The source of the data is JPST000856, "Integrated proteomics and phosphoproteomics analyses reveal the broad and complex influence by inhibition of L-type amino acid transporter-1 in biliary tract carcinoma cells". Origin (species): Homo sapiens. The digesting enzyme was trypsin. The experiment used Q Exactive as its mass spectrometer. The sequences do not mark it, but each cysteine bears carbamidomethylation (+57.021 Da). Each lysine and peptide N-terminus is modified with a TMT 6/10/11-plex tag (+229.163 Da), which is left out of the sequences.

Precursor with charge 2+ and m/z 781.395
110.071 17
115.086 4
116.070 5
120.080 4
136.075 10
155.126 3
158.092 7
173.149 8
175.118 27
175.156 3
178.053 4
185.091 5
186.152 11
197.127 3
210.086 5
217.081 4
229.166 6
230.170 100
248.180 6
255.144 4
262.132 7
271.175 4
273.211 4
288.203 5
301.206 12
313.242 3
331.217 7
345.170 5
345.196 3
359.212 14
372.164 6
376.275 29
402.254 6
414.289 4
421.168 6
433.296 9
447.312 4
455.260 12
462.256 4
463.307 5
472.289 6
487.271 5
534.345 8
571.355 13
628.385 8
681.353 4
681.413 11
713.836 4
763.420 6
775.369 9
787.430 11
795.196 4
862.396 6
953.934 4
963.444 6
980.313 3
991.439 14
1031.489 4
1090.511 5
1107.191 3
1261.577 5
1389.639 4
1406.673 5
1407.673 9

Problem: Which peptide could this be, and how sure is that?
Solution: ATEEDSQ(deam)VPSIR, 90%

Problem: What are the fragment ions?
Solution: 230.17 intact tag, 175.12 y1, 991.44 b7, 571.36 y5, 455.26 y4-NH3, 301.21 b1, 787.43 y7, 775.37 b5, 158.09 y1-NH3, 402.25 b2, 862.40 b6, 472.29 y4, 963.44 a7, 1261.58 y11, 288.20 y2, 1090.51 b8, 273.21 a1, 1031.49 y9, 271.18 y2-NH3

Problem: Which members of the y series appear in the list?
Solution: y1, y2, y4, y5, y7, y9 and y11.

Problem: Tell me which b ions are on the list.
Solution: b1, b2, b5, b6, b7 and b8.

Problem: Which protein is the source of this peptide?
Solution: Polypeptide N-acetylgalactosaminyltransferase 1 (GALNT1, Q10472), residues 527 to 538.